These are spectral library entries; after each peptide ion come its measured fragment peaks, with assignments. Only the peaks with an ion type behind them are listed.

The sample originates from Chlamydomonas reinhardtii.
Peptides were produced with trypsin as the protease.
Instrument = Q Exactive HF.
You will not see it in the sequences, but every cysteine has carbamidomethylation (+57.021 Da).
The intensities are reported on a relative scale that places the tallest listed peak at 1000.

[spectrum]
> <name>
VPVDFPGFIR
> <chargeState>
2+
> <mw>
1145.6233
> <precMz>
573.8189
| Mass | Relative intensity | label |
| :-: | :-: | :-: |
| 120.08 | 23 | Imm-F |
| 169.13 | 88 | a2 |
| 175.12 | 42 | y1 |
| 197.13 | 48 | b2 |
| 312.16 | 81 | int PVD |
| 492.29 | 43 | y4 |
| 524.28 | 96 | y9++ |
| 589.34 | 487 | y5 |
| 736.41 | 757 | y6 |
| 851.44 | 1000 | y7 |
| 950.51 | 758 | y8 |
Est. probability: 0.99

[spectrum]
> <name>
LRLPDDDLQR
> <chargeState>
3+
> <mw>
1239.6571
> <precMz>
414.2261
| Mass | Relative intensity | label |
| :-: | :-: | :-: |
| 175.12 | 224 | y1 |
| 253.17 | 229 | b2-NH3 |
| 270.19 | 232 | b2 |
| 286.15 | 117 | y2-NH3 |
| 303.18 | 324 | y2 |
| 355.28 | 125 | a3 |
| 383.27 | 338 | b3 |
| 416.26 | 427 | y3 |
| 531.29 | 205 | y4 |
| 595.35 | 410 | b5 |
| 646.32 | 282 | y5 |
| 710.37 | 437 | b6 |
| 825.41 | 1000 | b7 |
Est. probability: 0.99

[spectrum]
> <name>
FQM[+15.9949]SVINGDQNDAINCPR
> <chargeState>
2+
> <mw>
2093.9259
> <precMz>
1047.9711
| Mass | Relative intensity | label |
| :-: | :-: | :-: |
| 272.17 | 34 | y2 |
| 276.13 | 30 | b2 |
| 334.14 | 36 | int M[+15.9949]SV |
| 546.24 | 97 | y4 |
| 659.33 | 75 | y5 |
| 730.36 | 240 | y6 |
| 1087.49 | 197 | y9 |
| 1259.54 | 395 | y11 |
| 1373.58 | 1000 | y12 |
| 1486.66 | 946 | y13 |
Est. probability: 0.99

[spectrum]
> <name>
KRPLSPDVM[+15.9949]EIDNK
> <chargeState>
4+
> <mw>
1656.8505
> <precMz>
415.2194
| Mass | Relative intensity | label |
| :-: | :-: | :-: |
| 129.10 | 76 | y1-H2O |
| 147.11 | 30 | y1 |
| 261.16 | 146 | y2 |
| 268.18 | 60 | b2-NH3 |
| 285.20 | 16 | b2 |
| 298.17 | 25 | int PLS |
| 300.12 | 23 | int SPD |
| 312.16 | 14 | int PDV |
| 359.16 | 25 | y3-NH3 |
| 376.18 | 152 | y3 |
| 438.75 | 40 | b8-NH3++ |
| 478.31 | 30 | b4-NH3 |
| 489.27 | 157 | y4 |
| 495.34 | 19 | b4 |
| 510.26 | 33 | int PLSPD |
| 520.78 | 21 | b9++ |
| 564.36 | 150 | b5-H2O |
| 565.35 | 123 | b5-NH3 |
| 582.37 | 86 | b5 |
| 600.30 | 104 | y5-H2O |
| 618.31 | 198 | y5 |
| 679.42 | 28 | b6 |
| 777.43 | 120 | b7-NH3 |
| 794.45 | 1000 | b7 |
| 865.52 | 135 | a8 |
| 893.52 | 224 | b8 |
Est. probability: 0.99

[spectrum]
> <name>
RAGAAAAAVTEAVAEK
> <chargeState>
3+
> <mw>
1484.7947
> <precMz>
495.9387
| Mass | Relative intensity | label |
| :-: | :-: | :-: |
| 129.10 | 129 | y1-H2O |
| 147.11 | 70 | y1 |
| 258.14 | 61 | y2-H2O |
| 302.13 | 49 | int TEA |
| 347.19 | 140 | y3 |
| 427.24 | 123 | b5 |
| 446.26 | 71 | y4 |
| 470.28 | 91 | a6 |
| 498.28 | 530 | b6 |
| 517.30 | 201 | y5 |
| 541.32 | 185 | a7 |
| 569.32 | 645 | b7 |
| 601.33 | 183 | y13++ |
| 612.36 | 502 | a8 |
| 640.35 | 1000 | b8 |
| 646.34 | 332 | y6 |
| 729.39 | 349 | y7-H2O |
| 747.38 | 873 | y7 |
| 846.46 | 198 | y8 |
| 988.54 | 123 | y10 |
Est. probability: 0.99